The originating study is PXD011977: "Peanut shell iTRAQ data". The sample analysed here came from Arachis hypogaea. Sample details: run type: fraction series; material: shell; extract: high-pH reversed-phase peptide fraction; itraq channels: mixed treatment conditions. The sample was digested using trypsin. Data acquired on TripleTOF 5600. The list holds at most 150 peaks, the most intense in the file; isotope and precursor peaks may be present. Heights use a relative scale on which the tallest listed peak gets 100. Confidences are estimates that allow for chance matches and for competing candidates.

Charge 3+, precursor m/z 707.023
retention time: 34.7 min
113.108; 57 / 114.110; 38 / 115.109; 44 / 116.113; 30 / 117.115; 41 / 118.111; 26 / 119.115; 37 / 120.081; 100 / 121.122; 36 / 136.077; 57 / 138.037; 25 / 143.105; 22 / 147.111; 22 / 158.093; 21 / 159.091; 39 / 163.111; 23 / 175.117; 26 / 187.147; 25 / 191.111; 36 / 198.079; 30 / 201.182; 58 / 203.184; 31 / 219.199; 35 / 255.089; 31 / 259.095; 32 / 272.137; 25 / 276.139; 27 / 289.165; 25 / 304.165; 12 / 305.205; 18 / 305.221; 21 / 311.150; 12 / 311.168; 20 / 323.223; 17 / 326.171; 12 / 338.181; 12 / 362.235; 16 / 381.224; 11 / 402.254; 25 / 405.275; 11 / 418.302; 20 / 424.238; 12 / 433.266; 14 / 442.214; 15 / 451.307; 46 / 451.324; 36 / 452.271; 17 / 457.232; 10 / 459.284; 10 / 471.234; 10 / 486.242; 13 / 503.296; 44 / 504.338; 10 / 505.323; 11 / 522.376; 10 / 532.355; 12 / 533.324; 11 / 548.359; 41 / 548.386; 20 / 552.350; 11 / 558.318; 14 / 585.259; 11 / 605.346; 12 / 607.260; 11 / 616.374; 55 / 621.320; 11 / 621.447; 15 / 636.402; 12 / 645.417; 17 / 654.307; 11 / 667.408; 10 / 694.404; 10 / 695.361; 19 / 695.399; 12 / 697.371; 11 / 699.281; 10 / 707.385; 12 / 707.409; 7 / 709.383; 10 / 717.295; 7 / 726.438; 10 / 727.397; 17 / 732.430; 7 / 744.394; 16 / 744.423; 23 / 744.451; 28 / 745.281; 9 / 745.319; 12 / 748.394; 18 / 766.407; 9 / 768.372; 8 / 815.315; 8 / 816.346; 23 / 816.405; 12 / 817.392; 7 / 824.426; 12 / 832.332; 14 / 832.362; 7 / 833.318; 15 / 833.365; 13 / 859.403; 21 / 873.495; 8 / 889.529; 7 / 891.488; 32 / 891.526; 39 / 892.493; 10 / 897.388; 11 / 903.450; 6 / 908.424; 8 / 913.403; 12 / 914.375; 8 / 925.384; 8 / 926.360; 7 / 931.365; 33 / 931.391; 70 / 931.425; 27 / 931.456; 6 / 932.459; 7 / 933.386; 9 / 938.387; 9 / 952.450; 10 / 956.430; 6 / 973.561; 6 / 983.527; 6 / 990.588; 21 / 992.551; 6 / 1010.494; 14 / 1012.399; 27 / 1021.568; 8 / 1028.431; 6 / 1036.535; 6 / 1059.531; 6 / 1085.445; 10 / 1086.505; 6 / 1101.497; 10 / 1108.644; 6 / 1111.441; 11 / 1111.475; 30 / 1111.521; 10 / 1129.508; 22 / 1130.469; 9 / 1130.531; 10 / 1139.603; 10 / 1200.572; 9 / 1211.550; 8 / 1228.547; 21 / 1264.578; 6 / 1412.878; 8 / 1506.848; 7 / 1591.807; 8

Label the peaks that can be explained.
175.117: y1, 289.165: y3, 503.296: y5, 616.374: y6, 744.423: y7, 891.488: y8, 990.588: y9, 1010.494: y18^2, 816.346: b7, 931.391: b8, 1028.431: b9, 1129.508: b10, 1228.547: b11, 859.403: b15^2, 158.093: y1-NH3, 272.137: y3-NH3, 726.438: y7-H2O, 727.397: y7-NH3, 873.495: y8-H2O, 973.561: y9-NH3, 914.375: b8-NH3, 1111.475: b10-H2O, 1211.550: b11-NH3, 1101.497: a10, 159.091: Imm-W, 113.108: reporter ion, 114.110: reporter ion, 115.109: reporter ion, 116.113: reporter ion, 117.115: reporter ion, 118.111: reporter ion, 119.115: reporter ion, 121.122: reporter ion, 892.493: y8+i

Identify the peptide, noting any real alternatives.
VSGWRDDDPTVFQLTIGGR
Probability: 99%

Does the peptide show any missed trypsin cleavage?
1 skipped, after R5.

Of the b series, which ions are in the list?
b7, b8, b9, b10, b11 and b15.

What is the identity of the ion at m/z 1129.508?
The peak at m/z 1129.508 belongs to b10, i.e. the first 10 residues (VSGWRDDDPT), charge 1+.

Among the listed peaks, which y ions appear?
y1, y3, y5, y6, y7, y8, y9 and y18.